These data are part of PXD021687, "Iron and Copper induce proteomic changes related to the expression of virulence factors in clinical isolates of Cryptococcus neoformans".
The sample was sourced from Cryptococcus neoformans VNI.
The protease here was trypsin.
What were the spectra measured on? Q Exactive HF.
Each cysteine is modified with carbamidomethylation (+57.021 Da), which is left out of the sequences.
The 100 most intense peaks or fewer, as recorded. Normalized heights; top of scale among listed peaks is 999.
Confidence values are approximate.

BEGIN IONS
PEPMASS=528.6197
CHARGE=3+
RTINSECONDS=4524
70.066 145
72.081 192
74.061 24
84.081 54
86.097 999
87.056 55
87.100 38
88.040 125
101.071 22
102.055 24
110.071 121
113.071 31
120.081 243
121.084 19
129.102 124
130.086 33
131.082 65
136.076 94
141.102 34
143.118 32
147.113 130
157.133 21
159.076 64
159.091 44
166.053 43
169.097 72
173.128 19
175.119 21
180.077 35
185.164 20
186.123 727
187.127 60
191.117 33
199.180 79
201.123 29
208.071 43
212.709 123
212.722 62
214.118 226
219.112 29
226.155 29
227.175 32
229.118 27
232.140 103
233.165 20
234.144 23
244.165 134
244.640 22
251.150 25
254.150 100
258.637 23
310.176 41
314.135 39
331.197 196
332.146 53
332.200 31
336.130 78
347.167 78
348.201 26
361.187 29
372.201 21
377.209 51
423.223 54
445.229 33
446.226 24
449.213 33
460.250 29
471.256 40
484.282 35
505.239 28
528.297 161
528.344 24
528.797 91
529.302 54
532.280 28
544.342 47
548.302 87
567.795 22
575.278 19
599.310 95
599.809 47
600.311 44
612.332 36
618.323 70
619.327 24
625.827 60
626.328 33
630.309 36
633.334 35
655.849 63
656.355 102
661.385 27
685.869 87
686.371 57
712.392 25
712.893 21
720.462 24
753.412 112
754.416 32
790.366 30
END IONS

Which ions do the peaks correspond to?
147.113 -> y1; 74.061 -> y1++; 234.144 -> y2; 331.197 -> y3; 446.226 -> y4; 656.355 -> y6; 753.412 -> y7; 377.209 -> y7++; 612.332 -> y12++; 685.869 -> y13++; 214.118 -> b2; 361.187 -> b3; 129.102 -> y1-H2O; 130.086 -> y1-NH3; 618.323 -> b12-H2O++; 87.056 -> a1; 186.123 -> a2; 201.123 -> int ID-CO; 229.118 -> int ID; 423.223 -> int PPID; 70.066 -> P immonium; 72.081 -> V immonium; 84.081 -> K-NH3 immonium; 86.097 -> L/I immonium; 88.040 -> D immonium; 120.081 -> F immonium; 87.100 -> L/I immonium M+1; 121.084 -> F immonium M+1; 187.127 -> a2 M+1; 332.200 -> y3 M+1; 686.371 -> y13++ M+1; 754.416 -> y7 M+1

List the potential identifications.
NVFGDGKLPPIDPSK - 99%
Apparently also in the isolation window: GHHIANLDPLHISGADLDGR (4+), giving 175.119 -> y1; 232.140 -> y2; 332.146 -> b3; 347.167 -> y3; 445.229 -> b4; 460.250 -> y4; 575.278 -> y5; 630.309 -> b6; 790.366 -> y8